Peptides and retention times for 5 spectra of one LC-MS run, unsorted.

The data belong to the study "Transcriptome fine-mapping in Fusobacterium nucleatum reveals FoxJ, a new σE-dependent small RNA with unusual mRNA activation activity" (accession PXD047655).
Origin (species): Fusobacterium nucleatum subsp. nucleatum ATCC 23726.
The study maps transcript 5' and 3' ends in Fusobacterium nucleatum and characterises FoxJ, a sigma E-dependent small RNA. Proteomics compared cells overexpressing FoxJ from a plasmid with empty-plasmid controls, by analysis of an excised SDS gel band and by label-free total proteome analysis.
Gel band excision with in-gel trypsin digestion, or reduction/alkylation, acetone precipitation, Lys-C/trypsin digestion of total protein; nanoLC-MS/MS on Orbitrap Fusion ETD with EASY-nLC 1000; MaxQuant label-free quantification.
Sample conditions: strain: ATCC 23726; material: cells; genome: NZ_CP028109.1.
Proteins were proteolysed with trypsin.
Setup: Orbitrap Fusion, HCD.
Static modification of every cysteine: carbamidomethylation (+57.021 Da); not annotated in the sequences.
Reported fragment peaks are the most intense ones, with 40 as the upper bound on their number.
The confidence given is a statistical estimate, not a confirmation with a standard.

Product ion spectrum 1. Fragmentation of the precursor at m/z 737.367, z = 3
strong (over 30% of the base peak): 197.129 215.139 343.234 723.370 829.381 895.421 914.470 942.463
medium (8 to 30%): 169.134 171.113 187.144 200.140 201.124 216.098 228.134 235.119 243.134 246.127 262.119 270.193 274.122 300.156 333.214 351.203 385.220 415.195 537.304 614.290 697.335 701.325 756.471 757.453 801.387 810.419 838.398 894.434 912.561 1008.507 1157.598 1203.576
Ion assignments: {"270.193": "b2", "333.214": "y3", "385.220": "b3", "415.195": "b8++", "537.304": "y5", "614.290": "b6", "701.325": "b7", "723.370": "y7", "801.387": "a8", "829.381": "b8", "894.434": "y9", "914.470": "a9", "942.463": "b9", "1203.576": "b11"}
Match: LRDGGDSQIFNLGNGEGFSVK, confident
Recorded at 92.3 min

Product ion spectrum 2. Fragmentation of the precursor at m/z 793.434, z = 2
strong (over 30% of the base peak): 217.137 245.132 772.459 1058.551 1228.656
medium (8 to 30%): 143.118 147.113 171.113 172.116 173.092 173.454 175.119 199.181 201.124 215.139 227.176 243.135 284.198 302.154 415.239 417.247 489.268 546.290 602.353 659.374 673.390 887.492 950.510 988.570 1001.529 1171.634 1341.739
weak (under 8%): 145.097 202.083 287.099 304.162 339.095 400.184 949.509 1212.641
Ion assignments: {"143.118": "int(IG-CO)", "171.113": "int(IG)", "175.119": "y1", "199.181": "int(II-CO)", "215.139": "int(IE-CO)", "217.137": "a2", "227.176": "int(II)", "243.135": "int(IE)", "245.132": "b2", "284.198": "int(IIG)", "287.099": "int(GND)", "304.162": "y2", "400.184": "int(IGND)", "415.239": "b4", "417.247": "y3", "546.290": "y4", "659.374": "y5", "772.459": "y6", "887.492": "y7", "1001.529": "y8", "1058.551": "y9", "1171.634": "y10", "1228.656": "y11", "1341.739": "y12"}
Match: MIIGIGNDIIEIER, confident
Recorded at 110.8 min

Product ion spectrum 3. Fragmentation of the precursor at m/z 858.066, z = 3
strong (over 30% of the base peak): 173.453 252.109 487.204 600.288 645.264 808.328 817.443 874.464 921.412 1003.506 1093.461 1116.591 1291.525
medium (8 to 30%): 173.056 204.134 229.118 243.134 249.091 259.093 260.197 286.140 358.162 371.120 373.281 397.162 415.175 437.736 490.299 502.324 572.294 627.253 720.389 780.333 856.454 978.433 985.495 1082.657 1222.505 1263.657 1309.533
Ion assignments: {"173.056": "int(GD)", "243.134": "int(LE)", "252.109": "b2", "286.140": "int(LGD)", "397.162": "b3-H2O", "415.175": "b3", "437.736": "y8++", "490.299": "y4", "627.253": "b5-H2O", "645.264": "b5", "720.389": "y6", "780.333": "a6", "808.328": "b6", "817.443": "y7", "856.454": "y8-H2O", "874.464": "y8", "921.412": "b7", "978.433": "b8", "985.495": "y9-H2O", "1003.506": "y9", "1093.461": "b9", "1116.591": "y10", "1222.505": "b10", "1263.657": "y11", "1291.525": "b11-H2O", "1309.533": "b11"}
Match: HNYTEYLGDESFLEGPTENTKK, confident
Recorded at 82.0 min

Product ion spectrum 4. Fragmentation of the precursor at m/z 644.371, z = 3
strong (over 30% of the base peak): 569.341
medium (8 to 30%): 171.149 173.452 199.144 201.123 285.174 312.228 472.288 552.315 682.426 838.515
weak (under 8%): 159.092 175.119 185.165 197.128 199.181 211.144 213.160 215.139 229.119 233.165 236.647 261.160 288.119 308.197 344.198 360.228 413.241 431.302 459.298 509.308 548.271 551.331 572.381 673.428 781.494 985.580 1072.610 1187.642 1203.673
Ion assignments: {"171.149": "a2", "175.119": "y1", "185.165": "int(VI-CO)", "197.128": "int(LT-H2O)", "199.144": "b2", "201.123": "int(IS)", "211.144": "int(LP)", "213.160": "int(VI)", "215.139": "int(LT)", "233.165": "int(IF-CO)", "236.647": "y4++", "261.160": "int(IF)", "285.174": "y5++", "288.119": "int(TAD)", "308.197": "int(LPP)", "312.228": "b3", "360.228": "int(VIF)", "431.302": "a4", "459.298": "b4", "472.288": "y4", "551.331": "y5-H2O", "552.315": "y5-NH3", "569.341": "y5", "572.381": "b5", "673.428": "b6", "682.426": "y6", "781.494": "y7", "838.515": "y8", "985.580": "y9", "1072.610": "y10", "1187.642": "y11"}
Match: VVIFLTADSFGVLPPISR, confident
Recorded at 129.0 min

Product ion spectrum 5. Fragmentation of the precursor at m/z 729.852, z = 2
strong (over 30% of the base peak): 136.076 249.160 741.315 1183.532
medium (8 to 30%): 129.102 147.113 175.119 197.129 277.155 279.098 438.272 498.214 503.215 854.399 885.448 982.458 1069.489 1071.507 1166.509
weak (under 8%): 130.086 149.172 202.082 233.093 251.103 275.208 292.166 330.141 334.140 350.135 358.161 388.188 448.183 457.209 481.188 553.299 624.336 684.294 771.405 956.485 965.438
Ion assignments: {"129.102": "y1-H2O", "130.086": "y1-NH3", "136.076": "imm. Y", "147.113": "y1", "197.129": "a2", "251.103": "int(YD-CO)", "275.208": "y2", "279.098": "int(YD)", "292.166": "int(YK)", "334.140": "int(FAD)", "350.135": "int(YDA)", "388.188": "b3", "438.272": "y3", "448.183": "int(DANF)", "503.215": "b4", "553.299": "y4", "624.336": "y5", "771.405": "y6", "885.448": "y7", "956.485": "y8", "1071.507": "y9"}
Match: (-17.03)-QIYDANFADYKK, confident
Probably co-isolated: YINSQLGWCYR/2 at m/z 730.35, with y1 175.119, b2 277.155, y3 498.214, y4 684.294, y5 741.315, y6 854.399, y7 982.458, y8 1069.489, y9 1183.532
Recorded at 80.3 min